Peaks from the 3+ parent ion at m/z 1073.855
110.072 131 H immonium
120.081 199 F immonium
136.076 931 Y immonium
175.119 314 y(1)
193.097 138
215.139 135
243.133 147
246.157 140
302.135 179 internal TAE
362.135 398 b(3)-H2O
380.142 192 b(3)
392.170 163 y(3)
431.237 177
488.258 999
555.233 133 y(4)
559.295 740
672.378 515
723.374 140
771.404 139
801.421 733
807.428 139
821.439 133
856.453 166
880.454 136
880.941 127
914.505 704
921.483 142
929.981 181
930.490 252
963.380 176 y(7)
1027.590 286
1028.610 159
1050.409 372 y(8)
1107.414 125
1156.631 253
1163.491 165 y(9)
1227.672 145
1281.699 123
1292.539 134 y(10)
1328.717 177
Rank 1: DTYIGYLPLAH[Carbamidomethyl]VLELTAEISC[Carbamidomethyl]FTYGC[Carbamidomethyl]R - 20%; else DTYIGYLPLAHVLE[Carbamidomethyl]LTAEISC[Carbamidomethyl]FTYGC[Carbamidomethyl]R - 5%
The doubt is over which residue is modified.

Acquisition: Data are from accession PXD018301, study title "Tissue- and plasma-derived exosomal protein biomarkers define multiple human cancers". Species in the dataset: Homo sapiens and Mus musculus. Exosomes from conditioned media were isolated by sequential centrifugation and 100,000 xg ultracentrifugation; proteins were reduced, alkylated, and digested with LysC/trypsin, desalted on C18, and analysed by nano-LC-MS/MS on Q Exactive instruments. Conditions of this sample: strain: 4T1 (breast cancer cell line); material: exosomes from cell culture supernatant; extract: sequential ultracentrifugation, tryptic digest. Protease used: trypsin. Fragmentation used: HCD.